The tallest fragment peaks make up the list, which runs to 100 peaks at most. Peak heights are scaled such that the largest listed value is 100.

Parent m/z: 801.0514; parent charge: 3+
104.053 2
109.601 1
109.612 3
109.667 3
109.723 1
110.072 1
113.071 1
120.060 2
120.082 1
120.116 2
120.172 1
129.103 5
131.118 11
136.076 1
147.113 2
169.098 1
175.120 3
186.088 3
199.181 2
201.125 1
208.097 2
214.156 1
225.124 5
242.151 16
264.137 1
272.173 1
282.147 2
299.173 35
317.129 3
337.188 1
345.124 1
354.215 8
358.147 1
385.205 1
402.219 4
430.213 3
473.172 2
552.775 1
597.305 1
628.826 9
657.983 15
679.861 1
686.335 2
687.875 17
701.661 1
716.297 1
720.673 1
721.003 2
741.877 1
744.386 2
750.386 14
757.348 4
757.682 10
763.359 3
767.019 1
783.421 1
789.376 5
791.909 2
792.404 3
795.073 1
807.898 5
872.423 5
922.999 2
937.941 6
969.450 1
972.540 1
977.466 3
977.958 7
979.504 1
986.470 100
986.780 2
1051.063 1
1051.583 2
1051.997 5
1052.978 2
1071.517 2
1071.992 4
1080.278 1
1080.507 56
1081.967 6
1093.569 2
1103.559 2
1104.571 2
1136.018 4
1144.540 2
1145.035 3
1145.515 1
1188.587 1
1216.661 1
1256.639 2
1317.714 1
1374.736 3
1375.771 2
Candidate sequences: {"LQGMPMEDKDINREFTYASR": "99%"}
Share of listed intensity explained: 68% | Stretches of unproven order: I11-F15, T16-S19
Fragment ions: 175.120 = y1; 597.305 = y5; 1256.639 = y10; 628.826 = y10(2+); 686.335 = y11(2+); 750.386 = y12(2+); 807.898 = y13(2+); 872.423 = y14(2+); 937.941 = y15(2+); 986.470 = y16(2+); 1051.997 = y17(2+); 701.661 = y17(3+); 1080.507 = y18(2+); 720.673 = y18(3+); 1144.540 = y19(2+); 763.359 = y19(3+); 242.151 = b2; 299.173 = b3; 430.213 = b4; 1145.515 = b10; 741.877 = y12-17(2+); 977.466 = y16-18(2+); 977.958 = y16-17(2+); 1071.992 = y18-17(2+); 1136.018 = y19-17(2+); 225.124 = b2-17; 282.147 = b3-17; 214.156 = a2; 402.219 = a4; 186.088 = QG internal; 317.129 = QGM internal; 358.147 = PME internal; 473.172 = PMED internal; 716.297 = PMEDKD internal; 104.053 = imm(M); 120.082 = imm(F); 136.076 = imm(Y); 721.003 = y18(3+)+i; 1145.035 = y19(2+)+i

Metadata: Organisms in this study: Nitratidesulfovibrio vulgaris str. Hildenborough and Methanococcus maripaludis S2. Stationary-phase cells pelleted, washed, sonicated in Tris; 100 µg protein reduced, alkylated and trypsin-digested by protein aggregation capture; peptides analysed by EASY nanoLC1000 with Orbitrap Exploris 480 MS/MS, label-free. Recorded for this sample: material: whole cells; medium: CCMA medium, anaerobic, 37 °C; time: stationary phase. Digestion protease: trypsin. Tandem mass spectra were obtained on Orbitrap Exploris 480 by means of HCD fragmentation.